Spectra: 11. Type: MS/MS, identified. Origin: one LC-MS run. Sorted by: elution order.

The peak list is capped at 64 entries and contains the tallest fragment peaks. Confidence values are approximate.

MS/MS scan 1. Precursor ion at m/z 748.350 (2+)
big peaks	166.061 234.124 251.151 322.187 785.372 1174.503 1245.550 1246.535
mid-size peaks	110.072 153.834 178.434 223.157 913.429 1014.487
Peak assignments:
110.072: immonium H
223.157: a2
251.151: b2
322.187: b3
785.372: y7
913.429: y9
1014.487: y10
1174.503: y11
1245.550: y12
Proposed sequence: IHAC[Carbamidomethyl]TGAPGC[Carbamidomethyl]PQAR
Est. probability: 90%
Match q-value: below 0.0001

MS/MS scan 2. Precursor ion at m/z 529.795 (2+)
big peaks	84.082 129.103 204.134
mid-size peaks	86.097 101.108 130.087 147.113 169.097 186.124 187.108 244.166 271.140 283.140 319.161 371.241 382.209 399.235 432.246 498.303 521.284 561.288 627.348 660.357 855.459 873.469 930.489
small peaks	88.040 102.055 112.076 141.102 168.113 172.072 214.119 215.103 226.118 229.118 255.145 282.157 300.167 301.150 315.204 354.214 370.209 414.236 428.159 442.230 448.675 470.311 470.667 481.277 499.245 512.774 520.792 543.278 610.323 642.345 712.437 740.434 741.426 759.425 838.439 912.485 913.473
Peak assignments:
84.082: immonium K-17
86.097: immonium L/I
88.040: immonium D
101.108: a1
102.055: immonium E
129.103: y1-18
130.087: y1-17
147.113: y1
168.113: b2-18
169.097: b2-17
172.072: int GN
186.124: b2
187.108: y2-17
204.134: y2
214.119: int NV
229.118: int VE
271.140: int GNV
282.157: b3-18
283.140: b3-17
300.167: b3
301.150: y3-18
319.161: y3
370.209: int GNVV
371.241: a4
382.209: b4-17
399.235: b4
414.236: y4-18
432.246: y4
442.230: int NVVE
470.311: a5
481.277: b5-17
498.303: b5
520.792: prec-18^2
521.284: prec-17^2
543.278: y5-18
561.288: y5
610.323: b6-17
627.348: b6
642.345: y6-18
660.357: y6
712.437: a7
740.434: b7
759.425: y7
838.439: b8-17
855.459: b8
873.469: y8
912.485: b9
930.489: y9
Proposed sequence: KGNVVEIDGK
Est. probability: 99%
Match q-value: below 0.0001

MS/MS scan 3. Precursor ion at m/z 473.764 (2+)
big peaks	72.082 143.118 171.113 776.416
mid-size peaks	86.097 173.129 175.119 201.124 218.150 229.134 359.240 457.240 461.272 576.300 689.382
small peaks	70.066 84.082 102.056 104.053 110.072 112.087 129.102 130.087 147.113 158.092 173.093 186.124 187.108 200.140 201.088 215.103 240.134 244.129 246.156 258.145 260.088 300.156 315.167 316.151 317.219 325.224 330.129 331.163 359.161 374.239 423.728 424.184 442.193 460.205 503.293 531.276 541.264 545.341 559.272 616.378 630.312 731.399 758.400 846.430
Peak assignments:
72.082: immonium V
84.082: immonium K-17
86.097: immonium L/I
129.102: y1-18
130.087: y1-17
143.118: a2
147.113: y1
171.113: b2
187.108: int VS
200.140: y2-18
201.124: y2-17
218.150: y2
240.134: b3-18
244.129: int SGV
258.145: b3
260.088: int DSG
315.167: int SGVA
316.151: int SLD
317.219: y3
374.239: y4
461.272: y5
559.272: y6-17
576.300: y6
630.312: b7
689.382: y7
758.400: y8-18
776.416: y8
Proposed sequence: AVSLDSGVAK
Est. probability: 99%
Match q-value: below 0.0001
Likely co-fragmented peptide: VDDAALVSR/2 at m/z 473.25, with y1 175.119, b2 215.103, b3 330.129, y5 545.341, y6 616.378, y8 846.430

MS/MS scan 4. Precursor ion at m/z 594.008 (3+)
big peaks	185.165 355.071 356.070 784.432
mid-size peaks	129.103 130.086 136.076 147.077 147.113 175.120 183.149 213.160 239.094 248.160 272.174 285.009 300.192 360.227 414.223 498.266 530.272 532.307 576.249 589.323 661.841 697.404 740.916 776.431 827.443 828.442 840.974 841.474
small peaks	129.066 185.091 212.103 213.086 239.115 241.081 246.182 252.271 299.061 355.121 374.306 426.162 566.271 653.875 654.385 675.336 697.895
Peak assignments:
129.066: int AG
129.103: y1-18
130.086: y1-17
147.113: y1
185.165: a2
213.160: b2
246.182: y2
300.192: b3
360.227: y4
532.307: y6
697.404: y14^2
740.916: y15^2
784.432: y16^2
840.974: y17^2
841.474: y17^2 isotope
Proposed sequence: VLSSSATRPHLVTAGGVK
Est. probability: 99%
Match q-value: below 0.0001

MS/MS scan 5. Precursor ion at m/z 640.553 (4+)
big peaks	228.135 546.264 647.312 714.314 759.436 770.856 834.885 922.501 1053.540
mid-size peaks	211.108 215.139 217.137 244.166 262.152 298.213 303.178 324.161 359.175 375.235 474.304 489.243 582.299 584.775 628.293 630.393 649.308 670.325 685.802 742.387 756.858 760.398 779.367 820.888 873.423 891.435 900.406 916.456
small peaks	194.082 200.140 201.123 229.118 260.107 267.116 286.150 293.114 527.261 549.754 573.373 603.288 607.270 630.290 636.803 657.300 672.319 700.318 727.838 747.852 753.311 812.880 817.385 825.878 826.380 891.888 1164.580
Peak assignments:
215.139: int LT
260.107: int QM
286.150: y2-17
303.178: y2
324.161: y6^2
489.243: y4
527.261: b9^2
546.264: y5
584.775: b10^2
628.293: b11^2
630.290: y6-17
647.312: y6
685.802: b12^2
714.314: b13^2
742.387: y7-18
760.398: y7
770.856: b14^2
817.385: b7
825.878: b15-18^2
826.380: b15-17^2
834.885: b15^2
873.423: y8-18
891.435: y8
891.888: b16-17^2
900.406: b16^2
916.456: b8
Proposed sequence: VDDYRPAVHDSDGLQMLTGGEQR
Est. probability: 99%
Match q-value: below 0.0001
Likely co-fragmented peptide: VQMYEGVVISR/2 at m/z 640.84, with b2 228.135, y2 262.152, b3 359.175, y3 375.235, y4 474.304, y5 573.373, y6 630.393, y7 759.436, y8 922.501, y9 1053.540

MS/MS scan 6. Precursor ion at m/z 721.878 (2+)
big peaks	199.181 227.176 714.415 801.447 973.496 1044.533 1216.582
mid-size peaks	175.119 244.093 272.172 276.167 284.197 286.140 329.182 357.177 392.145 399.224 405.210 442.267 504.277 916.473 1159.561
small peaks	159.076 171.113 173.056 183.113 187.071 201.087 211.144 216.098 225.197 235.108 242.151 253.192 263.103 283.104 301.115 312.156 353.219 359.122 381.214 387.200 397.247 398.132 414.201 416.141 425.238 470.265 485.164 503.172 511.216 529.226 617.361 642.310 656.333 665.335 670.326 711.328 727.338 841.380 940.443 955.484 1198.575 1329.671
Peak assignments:
159.076: int DA-28
171.113: int LG
173.056: int GD
175.119: y1
187.071: int DA
199.181: a2
211.144: int PL
227.176: b2
244.093: int GDA
276.167: y2
284.197: b3
286.140: int LGD
301.115: int GDAG
357.177: int LGDA
359.122: int DAGD
381.214: b4-18
387.200: y3-18
397.247: int SPLV
399.224: b4
405.210: y3
442.267: a5
470.265: b5
504.277: y4
617.361: y5
642.310: b7
656.333: y13-18^2
665.335: y13^2
711.328: b8-18
714.415: y6
801.447: y7
916.473: y8
955.484: y9-18
973.496: y9
1044.533: y10
1159.561: y11
1198.575: y12-18
1216.582: y12
1329.671: y13
Proposed sequence: LLGDAGDSPLVETR
Est. probability: 99%
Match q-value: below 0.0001
Likely co-fragmented peptide: DFEIVNPENDPR/2 at m/z 722.84, with b2 263.103, y2 272.172, b3 392.145, y6 727.338, y7 841.380, y8 940.443

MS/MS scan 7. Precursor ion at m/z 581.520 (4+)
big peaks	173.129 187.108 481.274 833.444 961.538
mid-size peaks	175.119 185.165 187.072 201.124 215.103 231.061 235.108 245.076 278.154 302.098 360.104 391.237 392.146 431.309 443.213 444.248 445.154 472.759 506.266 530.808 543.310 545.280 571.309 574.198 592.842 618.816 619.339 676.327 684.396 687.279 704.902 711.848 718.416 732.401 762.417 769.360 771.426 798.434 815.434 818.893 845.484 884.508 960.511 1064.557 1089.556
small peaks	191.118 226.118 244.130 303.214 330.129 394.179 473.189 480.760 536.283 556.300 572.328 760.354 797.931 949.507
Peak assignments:
187.108: a2
215.103: b2
302.098: int DAD
303.214: y2
330.129: b3
360.104: int DDE
392.146: int DFE
431.309: y3
445.154: b4
473.189: int DDEI
480.760: y8^2
545.280: y9^2
574.198: b5
618.816: y10^2
676.327: y11^2
687.279: b6
711.848: y12^2
732.401: y6
760.354: y13-18^2
769.360: y13^2
818.893: y14^2
845.484: y7
960.511: y8
1089.556: y9
Proposed sequence: DVDDEIVDADFEDLGEDKRK
Est. probability: 99%
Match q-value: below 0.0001

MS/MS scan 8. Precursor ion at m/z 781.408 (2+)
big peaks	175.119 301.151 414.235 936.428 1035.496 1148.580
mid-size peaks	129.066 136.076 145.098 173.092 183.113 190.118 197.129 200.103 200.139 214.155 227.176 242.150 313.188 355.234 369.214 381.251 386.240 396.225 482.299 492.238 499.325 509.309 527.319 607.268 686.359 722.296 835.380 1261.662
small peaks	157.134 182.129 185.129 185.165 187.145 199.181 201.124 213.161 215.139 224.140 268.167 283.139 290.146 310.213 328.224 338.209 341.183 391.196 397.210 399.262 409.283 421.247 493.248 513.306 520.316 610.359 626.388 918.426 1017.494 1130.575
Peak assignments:
145.098: a2
173.092: b2
175.119: y1
183.113: int VT-18
185.165: int LV-28
187.145: int TL-28
197.129: int TL-18
199.181: int LL-28
200.103: int AQ
201.124: int VT
213.161: int LV
214.155: int QL-28
215.139: int TL
227.176: int LL
242.150: int QL
283.139: b3-18
290.146: y2
301.151: b3
313.188: int AQL
355.234: int QLL
386.240: a4
391.196: y3
396.225: b4-18
397.210: b4-17
414.235: b4
492.238: y4
499.325: a5
509.309: b5-18
527.319: b5
607.268: y5
626.388: b6
686.359: y12-18^2
722.296: y6
835.380: y7
918.426: y8-18
936.428: y8
1017.494: y9-18
1035.496: y9
1130.575: y10-18
1148.580: y10
1261.662: y11
Proposed sequence: TAQLLVTLDDTTDR
Est. probability: 99%
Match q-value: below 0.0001

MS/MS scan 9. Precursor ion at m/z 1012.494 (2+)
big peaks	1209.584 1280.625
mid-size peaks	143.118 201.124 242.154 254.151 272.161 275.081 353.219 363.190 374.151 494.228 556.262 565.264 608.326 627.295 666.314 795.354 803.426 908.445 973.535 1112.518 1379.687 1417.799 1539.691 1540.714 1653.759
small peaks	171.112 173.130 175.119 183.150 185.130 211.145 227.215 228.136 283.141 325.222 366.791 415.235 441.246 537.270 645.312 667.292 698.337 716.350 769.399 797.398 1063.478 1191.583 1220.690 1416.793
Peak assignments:
143.118: a2
171.112: b2
173.130: int TV-28
201.124: int TV
254.151: b3-18
272.161: b3
275.081: int NC[Carbamidomethyl]
353.219: b4-18
363.190: y3
374.151: int VNC[Carbamidomethyl]
415.235: int PGFI
494.228: y4
565.264: y5
627.295: b6-18
666.314: y6
795.354: y7
797.398: b8-18
908.445: y8
1112.518: y10
1191.583: y11-18
1209.584: y11
1280.625: y12
1379.687: y13
1653.759: y15
Proposed sequence: GITVNC[Carbamidomethyl]VAPGFIETAMTDK
Est. probability: 99%
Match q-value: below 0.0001

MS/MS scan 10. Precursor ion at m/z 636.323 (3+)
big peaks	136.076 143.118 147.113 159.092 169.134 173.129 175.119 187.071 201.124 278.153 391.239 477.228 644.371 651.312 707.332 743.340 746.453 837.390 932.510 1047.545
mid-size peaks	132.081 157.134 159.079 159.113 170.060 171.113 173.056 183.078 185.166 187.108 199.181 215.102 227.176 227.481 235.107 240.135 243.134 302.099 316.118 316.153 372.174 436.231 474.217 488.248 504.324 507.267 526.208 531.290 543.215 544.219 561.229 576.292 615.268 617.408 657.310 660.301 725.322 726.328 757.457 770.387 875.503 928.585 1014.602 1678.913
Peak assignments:
147.113: y1
159.092: immonium W
278.153: y2
302.099: int DGE
316.153: int TVD
391.239: y3
504.324: y4
543.215: b5-18
561.229: b5
617.408: y5
660.301: b6
743.340: b7-18
746.453: y6
875.503: y7
932.510: y8
1047.545: y9
Proposed sequence: WSGTEVTVDGEELLIMK
Est. probability: 99%
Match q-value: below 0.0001
Likely co-fragmented peptide: GSLSGILIDIAGR/2 at m/z 636.37, with y1 175.119, y5 531.290, y6 644.371, y7 757.457, y10 1014.602

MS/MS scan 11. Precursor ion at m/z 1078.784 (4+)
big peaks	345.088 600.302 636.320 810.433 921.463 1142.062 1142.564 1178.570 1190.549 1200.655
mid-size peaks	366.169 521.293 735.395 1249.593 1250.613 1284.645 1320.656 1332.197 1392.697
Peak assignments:
521.293: y5
600.302: b6
636.320: y6
735.395: y7
810.433: b8
921.463: y8
1142.062: y21^2
1142.564: y21^2 isotope
1178.570: y10
1249.593: y11
1284.645: y24^2
1320.656: y12
Proposed sequence: DLKGDAPLPDYFVNAQTLAPLDHVAMQAAAQEWVDSSISK
Est. probability: 90%
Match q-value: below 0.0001

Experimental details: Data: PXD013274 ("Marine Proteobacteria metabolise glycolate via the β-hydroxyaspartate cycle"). Sample: Paracoccus denitrificans PD1222. Experimental condition: strain: PD1222; material: cells; time: mid-exponential phase; extract: SDS lysate, tryptic peptides (SP3). The digesting enzyme was trypsin. The spectra were recorded on Q Exactive.